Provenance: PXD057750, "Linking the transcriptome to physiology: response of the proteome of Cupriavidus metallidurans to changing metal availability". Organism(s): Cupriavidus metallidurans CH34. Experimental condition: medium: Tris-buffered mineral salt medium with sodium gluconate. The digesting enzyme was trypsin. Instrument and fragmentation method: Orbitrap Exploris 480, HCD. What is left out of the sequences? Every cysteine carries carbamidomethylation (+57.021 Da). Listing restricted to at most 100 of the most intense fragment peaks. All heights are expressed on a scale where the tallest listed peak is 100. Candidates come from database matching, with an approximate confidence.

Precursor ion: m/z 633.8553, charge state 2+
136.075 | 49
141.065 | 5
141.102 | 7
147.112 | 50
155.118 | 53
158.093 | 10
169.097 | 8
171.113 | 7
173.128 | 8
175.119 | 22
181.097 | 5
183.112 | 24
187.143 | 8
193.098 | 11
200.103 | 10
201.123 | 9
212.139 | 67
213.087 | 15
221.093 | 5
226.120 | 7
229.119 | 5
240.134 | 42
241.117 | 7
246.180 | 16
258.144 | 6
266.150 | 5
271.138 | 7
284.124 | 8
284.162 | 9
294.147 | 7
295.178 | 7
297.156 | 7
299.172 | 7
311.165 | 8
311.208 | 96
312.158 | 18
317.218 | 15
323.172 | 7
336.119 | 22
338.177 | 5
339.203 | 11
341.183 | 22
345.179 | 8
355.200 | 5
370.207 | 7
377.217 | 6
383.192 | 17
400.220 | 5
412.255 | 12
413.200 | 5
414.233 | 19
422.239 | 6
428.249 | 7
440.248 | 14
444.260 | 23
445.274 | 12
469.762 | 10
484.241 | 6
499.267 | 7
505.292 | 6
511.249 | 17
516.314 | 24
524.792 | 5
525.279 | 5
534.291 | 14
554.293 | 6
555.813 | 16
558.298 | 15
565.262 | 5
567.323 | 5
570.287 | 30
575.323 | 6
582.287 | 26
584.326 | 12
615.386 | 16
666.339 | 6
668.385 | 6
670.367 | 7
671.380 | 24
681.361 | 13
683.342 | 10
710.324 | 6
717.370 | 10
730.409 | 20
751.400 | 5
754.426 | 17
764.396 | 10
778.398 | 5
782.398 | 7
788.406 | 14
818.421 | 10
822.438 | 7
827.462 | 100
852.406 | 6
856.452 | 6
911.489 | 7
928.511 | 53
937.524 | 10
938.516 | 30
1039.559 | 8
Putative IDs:
- VGT[Dehydrated]VTPDVAQAVK [tentative, 40%]
Assigned peaks: 147.112: y1 +K, 246.180: y2 +V, 317.218: y3 +A, 445.274: y4 +Q, 516.314: y5 +A, 615.386: y6 +V, 730.409: y7 +D, 827.462: y8 +P, 414.233: y8++, 928.511: y9 +T, 555.813: y11++ +T[Dehydrated]V, 584.326: y12++ +G, 240.134: b3 +VGT[Dehydrated], 339.203: b4 +V, 440.248: b5 +T, 751.400: b8 +PDV, 822.438: b9 +A, 428.249: y4-NH3, 911.489: y9-NH3, 505.292: y10-H2O++, 575.323: y12-H2O++, 422.239: b5-H2O, 212.139: a3, 311.208: a4, 412.255: a5, 266.150: internal T[Dehydrated]VT-H2O, 271.138: internal AQA, 284.162: internal T[Dehydrated]VT, 299.172: internal VAQ, 341.183: internal GT[Dehydrated]VT, 370.207: internal VAQA, 383.192: internal PDVA, 413.200: internal VTPD, 511.249: internal PDVAQ, 582.287: internal PDVAQA